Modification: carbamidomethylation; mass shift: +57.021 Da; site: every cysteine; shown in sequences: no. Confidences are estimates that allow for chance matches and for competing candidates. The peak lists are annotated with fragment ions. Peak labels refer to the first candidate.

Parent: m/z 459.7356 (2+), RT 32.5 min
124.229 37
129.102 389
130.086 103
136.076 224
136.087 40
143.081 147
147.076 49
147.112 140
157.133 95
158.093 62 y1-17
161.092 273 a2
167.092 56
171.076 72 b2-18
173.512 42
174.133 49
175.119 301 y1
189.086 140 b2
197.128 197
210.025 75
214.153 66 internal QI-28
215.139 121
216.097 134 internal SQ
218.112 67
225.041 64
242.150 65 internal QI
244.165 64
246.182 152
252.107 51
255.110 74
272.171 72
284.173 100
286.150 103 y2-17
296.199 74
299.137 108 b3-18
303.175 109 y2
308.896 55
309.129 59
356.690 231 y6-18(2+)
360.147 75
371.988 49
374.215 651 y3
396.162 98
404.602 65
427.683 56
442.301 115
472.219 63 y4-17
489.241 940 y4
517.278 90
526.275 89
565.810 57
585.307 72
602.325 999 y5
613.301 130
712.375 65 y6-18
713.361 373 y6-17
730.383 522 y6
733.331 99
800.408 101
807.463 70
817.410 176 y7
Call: TSQIDAQR
Confidence: 0.99
Mods: none
Molecular formula: C36H63N13O15
Theoretical neutral mass: 917.4567 Da
Mass error: -0.0 ppm
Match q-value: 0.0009
Protein's organism: Homo sapiens
Measured neutral mass: 917.457 Da
Peptide ends: one end was not made by the enzyme
Residues the ladder does not order: none

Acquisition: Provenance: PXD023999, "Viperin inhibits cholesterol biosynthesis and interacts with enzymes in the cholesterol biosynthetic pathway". In terms of species, the sample is from Homo sapiens. Experimental condition: strain: HEK293T; material: cells; genotype: 3x-FLAG empty vector; treatment: anti-FLAG pull-down; extract: anti-FLAG immunoprecipitation. The digest was prepared with trypsin. Spectra from Orbitrap Fusion, fragmentation method HCD.